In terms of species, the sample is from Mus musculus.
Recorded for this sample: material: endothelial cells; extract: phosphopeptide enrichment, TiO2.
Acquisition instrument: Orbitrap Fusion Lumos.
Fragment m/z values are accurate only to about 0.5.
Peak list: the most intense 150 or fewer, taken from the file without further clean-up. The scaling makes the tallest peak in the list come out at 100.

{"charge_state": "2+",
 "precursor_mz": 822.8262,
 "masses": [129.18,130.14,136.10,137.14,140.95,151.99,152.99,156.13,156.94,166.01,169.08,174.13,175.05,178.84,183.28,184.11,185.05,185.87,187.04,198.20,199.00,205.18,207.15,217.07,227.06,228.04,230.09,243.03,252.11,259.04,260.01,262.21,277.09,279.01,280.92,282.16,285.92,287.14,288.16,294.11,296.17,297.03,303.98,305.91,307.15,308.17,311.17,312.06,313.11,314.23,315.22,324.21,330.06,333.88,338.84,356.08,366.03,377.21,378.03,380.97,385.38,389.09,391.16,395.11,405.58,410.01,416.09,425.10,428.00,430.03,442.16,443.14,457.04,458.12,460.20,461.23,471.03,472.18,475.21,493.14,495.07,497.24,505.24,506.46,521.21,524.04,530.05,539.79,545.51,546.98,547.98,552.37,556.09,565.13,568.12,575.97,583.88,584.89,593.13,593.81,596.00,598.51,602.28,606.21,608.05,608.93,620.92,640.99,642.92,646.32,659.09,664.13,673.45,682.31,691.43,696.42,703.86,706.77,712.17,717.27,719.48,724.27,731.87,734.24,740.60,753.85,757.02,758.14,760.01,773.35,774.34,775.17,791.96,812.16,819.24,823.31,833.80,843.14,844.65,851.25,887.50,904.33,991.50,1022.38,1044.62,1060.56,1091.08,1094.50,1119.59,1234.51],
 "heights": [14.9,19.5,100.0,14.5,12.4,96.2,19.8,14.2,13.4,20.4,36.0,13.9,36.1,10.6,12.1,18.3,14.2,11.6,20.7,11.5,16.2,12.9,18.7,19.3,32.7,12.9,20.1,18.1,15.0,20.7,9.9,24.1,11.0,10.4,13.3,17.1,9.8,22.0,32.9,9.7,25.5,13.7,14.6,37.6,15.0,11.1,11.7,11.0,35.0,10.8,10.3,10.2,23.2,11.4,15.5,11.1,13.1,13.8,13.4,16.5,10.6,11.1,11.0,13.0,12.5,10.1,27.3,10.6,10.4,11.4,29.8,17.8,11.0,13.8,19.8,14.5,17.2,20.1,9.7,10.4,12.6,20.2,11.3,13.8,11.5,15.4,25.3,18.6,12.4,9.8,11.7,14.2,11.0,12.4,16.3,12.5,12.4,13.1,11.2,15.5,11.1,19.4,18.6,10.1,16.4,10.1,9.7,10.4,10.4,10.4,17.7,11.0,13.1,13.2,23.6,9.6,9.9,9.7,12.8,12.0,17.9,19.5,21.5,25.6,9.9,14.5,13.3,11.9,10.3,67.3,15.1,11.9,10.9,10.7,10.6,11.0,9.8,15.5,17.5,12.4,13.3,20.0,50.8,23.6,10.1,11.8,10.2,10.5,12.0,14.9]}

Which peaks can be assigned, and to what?
175.05 -> y1 +R, 288.16 -> y2 +I, 602.28 -> y4 +WQ, 773.35 -> y6 +GN, 904.33 -> y7 +M, 991.50 -> y8 +S, 1119.59 -> y9 +Q, 1234.51 -> y10 +D, 184.11 -> b2-H3PO4, 313.11 -> b3-H3PO4, 428.00 -> b4-H3PO4, 556.09 -> b5-H3PO4, 774.34 -> y6 13C

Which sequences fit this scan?
S[Phospho]NEDQSMGNWQIR
Match probability: 99%
Could also be: none close

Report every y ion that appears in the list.
y1, y2, y4, y6, y7, y8, y9 and y10.

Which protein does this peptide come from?
Prelamin-A/C (Lmna, P48678), residues 458 to 470.

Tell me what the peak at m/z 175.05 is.
You are looking at y1 at m/z 175.05, which corresponds to the last residue (R), charge 1+.